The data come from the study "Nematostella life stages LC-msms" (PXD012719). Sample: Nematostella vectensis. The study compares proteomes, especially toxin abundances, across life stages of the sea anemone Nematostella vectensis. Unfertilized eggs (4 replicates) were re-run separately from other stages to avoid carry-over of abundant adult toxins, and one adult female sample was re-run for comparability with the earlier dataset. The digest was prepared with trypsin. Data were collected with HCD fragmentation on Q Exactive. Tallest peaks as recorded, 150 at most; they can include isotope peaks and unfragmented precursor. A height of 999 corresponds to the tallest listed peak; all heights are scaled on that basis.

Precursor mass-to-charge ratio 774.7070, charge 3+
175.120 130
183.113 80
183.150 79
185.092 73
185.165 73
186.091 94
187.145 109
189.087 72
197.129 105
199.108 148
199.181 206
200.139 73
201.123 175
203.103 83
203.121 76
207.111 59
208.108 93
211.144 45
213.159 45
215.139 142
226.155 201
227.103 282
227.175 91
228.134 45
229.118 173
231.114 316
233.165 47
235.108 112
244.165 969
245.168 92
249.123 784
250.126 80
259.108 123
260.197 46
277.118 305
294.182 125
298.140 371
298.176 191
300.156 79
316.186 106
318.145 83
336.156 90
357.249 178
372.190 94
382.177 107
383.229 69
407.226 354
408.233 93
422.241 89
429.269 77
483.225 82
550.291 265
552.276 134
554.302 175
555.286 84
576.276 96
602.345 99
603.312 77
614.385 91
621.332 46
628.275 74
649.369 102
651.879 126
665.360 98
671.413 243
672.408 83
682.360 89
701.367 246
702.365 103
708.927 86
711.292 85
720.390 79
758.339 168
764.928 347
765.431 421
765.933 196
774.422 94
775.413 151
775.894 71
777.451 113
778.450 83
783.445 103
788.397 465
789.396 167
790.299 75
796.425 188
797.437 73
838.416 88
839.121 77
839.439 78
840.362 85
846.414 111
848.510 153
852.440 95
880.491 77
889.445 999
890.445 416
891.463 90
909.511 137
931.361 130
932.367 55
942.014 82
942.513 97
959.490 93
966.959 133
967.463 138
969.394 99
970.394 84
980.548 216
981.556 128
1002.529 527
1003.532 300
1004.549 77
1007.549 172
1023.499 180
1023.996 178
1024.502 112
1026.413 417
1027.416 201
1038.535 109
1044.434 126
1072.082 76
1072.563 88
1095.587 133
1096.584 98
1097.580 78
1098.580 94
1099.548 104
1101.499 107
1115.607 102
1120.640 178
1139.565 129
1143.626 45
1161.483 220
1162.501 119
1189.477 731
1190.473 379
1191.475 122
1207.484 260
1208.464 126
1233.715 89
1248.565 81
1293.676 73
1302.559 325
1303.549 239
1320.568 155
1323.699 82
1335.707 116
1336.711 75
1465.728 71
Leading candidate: EFLDDTHEGYIITSFFYPK (confidence 99%)
Mods: none
Calculated monoisotopic mass: 2321.0892 Da
Precursor error: +4.3 ppm
Explained intensity: 52%
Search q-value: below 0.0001
From protein: Alanine--glyoxylate aminotransferase (NEMVEDRAFT_v1g170730, A7SHM7)
Position in protein: 338-356
Taxon: Nematostella vectensis
Peak identities: y(2) +PK (244.165) | y(3) +Y (407.226) | y(4) +F (554.302) | y(5) +F (701.367) | y(6) +S (788.397) | y(7) +T (889.445) | y(8) +I (1002.529) | y(9) +I (1115.607) | y(11) +GY (1335.707) | y(16)^2+ (966.959) | y(17)^2+ +L (1023.499) | b(2) +EF (277.118) | b(9) (1044.434) | b(10) +Y (1207.484) | b(11) +I (1320.568) | y(2)-18 (226.155) | y(9)-17 (1098.580) | b(2)-18 (259.108) | b(3)-18 (372.190) | b(7)-18 (840.362) | b(8)-18 (969.394) | b(9)-18 (1026.413) | b(10)-18 (1189.477) | b(11)-18 (1302.559) | a(2) (249.123) | IT-28 internal (187.145) | TS internal (189.087) | IT-18 internal (197.129) | II-28 internal (199.181) | LD-28 internal (201.123) | SF-28 internal (207.111) | IT internal (215.139) | II internal (227.175) | LD internal (229.118) | SF internal (235.108) | TSF-18 internal (318.145) | TSF internal (336.156) | SFF internal (382.177) | TSFF internal (483.225) | y(2) isotope (245.168) | a(2) isotope (250.126) | y(3) isotope (408.233) | y(5) isotope (702.365) | y(6) isotope (789.396) | y(7) isotope (890.445) | y(16)^2+ isotope (967.463) | b(8)-18 isotope (970.394) | y(8) isotope (1003.532) | y(17)^2+ isotope (1023.996) | y(17)^2+ 2nd isotope (1024.502) | b(9)-18 isotope (1027.416) | b(10)-18 isotope (1190.473) | b(10)-18 2nd isotope (1191.475) | y(11) isotope (1336.711)